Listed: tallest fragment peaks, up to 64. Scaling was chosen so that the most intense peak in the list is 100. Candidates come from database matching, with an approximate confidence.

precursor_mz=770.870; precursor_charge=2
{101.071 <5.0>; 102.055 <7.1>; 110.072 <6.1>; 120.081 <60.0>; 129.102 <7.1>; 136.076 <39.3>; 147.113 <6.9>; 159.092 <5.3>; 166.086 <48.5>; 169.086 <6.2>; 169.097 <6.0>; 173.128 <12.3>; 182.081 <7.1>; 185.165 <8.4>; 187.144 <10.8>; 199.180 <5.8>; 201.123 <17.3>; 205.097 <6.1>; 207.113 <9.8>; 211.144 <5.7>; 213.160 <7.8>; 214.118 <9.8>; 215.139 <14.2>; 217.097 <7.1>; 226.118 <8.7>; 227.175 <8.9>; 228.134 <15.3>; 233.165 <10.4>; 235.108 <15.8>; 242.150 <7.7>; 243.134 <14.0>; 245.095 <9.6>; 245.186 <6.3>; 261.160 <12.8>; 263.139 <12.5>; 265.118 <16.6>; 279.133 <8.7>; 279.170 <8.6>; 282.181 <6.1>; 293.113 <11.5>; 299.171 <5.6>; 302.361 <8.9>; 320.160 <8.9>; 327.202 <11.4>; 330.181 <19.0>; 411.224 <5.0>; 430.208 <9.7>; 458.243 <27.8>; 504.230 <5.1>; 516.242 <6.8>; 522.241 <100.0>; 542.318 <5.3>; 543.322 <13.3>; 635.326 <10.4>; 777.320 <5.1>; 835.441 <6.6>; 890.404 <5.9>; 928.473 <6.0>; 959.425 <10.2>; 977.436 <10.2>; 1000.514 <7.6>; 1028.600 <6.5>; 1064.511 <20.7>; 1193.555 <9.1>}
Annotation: {"147.113": "y1", "522.241": "y4", "635.326": "y5", "835.441": "y7", "1064.511": "y10", "1193.555": "y11", "235.108": "b2", "129.102": "y1-H2O", "458.243": "y4-CH4SO", "504.230": "y4-H2O", "1000.514": "y10-CH4SO", "217.097": "b2-H2O", "330.181": "b3-H2O", "516.242": "b5-H2O", "207.113": "a2", "102.055": "Imm-E", "120.081": "Imm-F"}
Leading candidate: FSLEGGDSLIPMM(ox)K
Probability: 55%
Competing matches: FSLEGGDSLIPM(ox)MK 45%
The fragments leave the site open.

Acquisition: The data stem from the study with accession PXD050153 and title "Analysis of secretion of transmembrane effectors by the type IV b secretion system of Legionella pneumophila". This one is from Legionella pneumophila. The protease here was trypsin. Precursors were fragmented using HCD; instrument: Q Exactive.